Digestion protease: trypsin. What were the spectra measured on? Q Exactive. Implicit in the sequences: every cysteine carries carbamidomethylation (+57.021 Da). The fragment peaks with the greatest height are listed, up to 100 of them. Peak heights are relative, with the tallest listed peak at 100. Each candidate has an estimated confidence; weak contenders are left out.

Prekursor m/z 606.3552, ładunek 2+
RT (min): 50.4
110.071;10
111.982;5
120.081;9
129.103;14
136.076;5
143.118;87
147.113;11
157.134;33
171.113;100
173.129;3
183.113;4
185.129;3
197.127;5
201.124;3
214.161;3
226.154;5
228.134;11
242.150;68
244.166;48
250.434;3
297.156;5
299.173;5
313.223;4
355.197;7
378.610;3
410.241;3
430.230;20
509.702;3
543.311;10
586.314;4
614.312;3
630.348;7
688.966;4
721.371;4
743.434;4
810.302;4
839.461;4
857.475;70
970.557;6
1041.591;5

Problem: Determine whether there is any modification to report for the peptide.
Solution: No modifications to list.

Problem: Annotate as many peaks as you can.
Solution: y1 = 147.11, y2 = 244.17, y4 = 430.23, y5 = 543.31, y6 = 630.35, y7 = 743.43, y9 = 857.48, y10 = 970.56, y11 = 1041.59, b2 = 171.11, b3 = 242.15, y1-H2O = 129.10, y2-H2O = 226.15, y3-H2O = 355.20, y9-H2O = 839.46, a2 = 143.12, int(IA-CO) = 157.13, int(LS-CO) = 173.13, int(LS-H2O) = 183.11, int(IA) = 185.13, int(LS) = 201.12, int(IGG) = 228.13, int(AIGG) = 299.17

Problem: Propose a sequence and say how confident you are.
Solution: GIAIGGLSIGEPK - secure

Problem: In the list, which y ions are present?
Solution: y1, y2, y4, y5, y6, y7, y9, y10 and y11.